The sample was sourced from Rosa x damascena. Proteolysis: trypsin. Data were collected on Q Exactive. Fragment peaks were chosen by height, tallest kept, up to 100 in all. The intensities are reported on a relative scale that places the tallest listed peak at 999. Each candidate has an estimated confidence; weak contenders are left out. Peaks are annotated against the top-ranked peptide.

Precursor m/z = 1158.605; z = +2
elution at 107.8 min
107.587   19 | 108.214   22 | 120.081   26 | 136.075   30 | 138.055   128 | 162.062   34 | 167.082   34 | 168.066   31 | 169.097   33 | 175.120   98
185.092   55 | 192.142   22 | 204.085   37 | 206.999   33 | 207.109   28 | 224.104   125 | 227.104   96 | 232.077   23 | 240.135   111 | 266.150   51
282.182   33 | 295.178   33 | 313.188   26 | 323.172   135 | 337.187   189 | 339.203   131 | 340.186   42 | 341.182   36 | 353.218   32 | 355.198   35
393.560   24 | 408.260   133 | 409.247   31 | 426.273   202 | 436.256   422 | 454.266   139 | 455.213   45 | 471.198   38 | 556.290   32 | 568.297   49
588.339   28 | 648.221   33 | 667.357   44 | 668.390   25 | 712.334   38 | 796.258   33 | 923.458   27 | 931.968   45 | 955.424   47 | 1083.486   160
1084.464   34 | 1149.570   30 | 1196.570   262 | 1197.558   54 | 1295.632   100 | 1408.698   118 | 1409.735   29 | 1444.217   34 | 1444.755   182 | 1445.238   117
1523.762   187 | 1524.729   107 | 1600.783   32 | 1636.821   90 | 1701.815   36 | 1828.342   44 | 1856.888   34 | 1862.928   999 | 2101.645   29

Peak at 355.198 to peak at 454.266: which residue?
That is a gap of 99.068, so it matches valine (V) (residue mass 99.068).

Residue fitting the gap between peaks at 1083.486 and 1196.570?
Observed 113.084, residue mass 113.084, matched to leucine or isoleucine (L/I).

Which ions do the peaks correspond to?
175.120 = y_1 +R, 712.334 = y_5, 955.424 = y_7 +NE, 1083.486 = y_8 +Q, 1196.570 = y_9 +L, 1295.632 = y_10 +V, 1408.698 = y_11 +L, 1523.762 = y_12 +D, 1636.821 = y_13 +I, 1862.928 = y_15 +PE, 931.968 = y_15^2, 355.198 = b_4, 454.266 = b_5 +V, 923.458 = y_15-NH3^2, 337.187 = b_4-H2O, 436.256 = b_5-H2O, 426.273 = a_5, 167.082 = internal PS-H2O, 185.092 = internal PS, 227.104 = internal PE, 340.186 = internal PEI, 341.182 = internal GPSV, 455.213 = internal PEID, 568.297 = internal PEIDL, 136.075 = immonium Y

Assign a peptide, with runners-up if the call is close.
1) LGPSVPEIDLVLQNESTYWR 0.99

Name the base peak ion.
m/z 1862.928 is labelled y_15, which refers to the last 15 residues (PEIDLVLQNESTYWR), charge 1+.